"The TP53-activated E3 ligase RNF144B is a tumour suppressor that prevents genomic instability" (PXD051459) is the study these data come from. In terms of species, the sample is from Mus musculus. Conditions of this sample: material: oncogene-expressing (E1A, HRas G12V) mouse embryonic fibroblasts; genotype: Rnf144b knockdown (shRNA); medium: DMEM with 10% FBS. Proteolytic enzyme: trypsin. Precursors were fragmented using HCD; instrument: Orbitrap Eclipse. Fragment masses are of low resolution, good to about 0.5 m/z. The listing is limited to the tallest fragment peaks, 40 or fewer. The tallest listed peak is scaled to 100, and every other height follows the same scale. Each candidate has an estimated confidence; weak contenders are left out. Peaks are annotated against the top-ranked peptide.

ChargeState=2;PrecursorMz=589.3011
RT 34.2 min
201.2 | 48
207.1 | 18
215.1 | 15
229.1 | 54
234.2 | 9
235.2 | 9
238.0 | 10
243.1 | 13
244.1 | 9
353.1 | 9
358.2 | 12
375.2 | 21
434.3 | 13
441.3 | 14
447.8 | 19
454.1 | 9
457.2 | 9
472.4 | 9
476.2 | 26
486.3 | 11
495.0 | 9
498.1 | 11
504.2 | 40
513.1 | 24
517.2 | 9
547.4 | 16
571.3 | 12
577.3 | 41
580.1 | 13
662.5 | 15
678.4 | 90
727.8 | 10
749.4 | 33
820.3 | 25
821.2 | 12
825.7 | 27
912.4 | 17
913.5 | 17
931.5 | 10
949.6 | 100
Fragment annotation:
234.2: y2 +SK
434.3: y4 +SI
547.4: y5 +L
662.5: y6 +D
749.4: y7 +S
375.2: y7²⁺
949.6: y9 +EA
229.1: b2 +VE
358.2: b3 +E
931.5: y9-H2O
201.2: a2
Rank 1: VEEASDLSISK [confident]
Mods: none
Molecular formula: C49H84N12O21
Mass error: +0.2 ppm
Bond coverage: 7 of 10
Protein match: Kinesin-like protein KIF11 (Kif11, Q6P9P6)
Residues: 1031-1041
Organism: Mus musculus
Observed mass: 1176.588 Da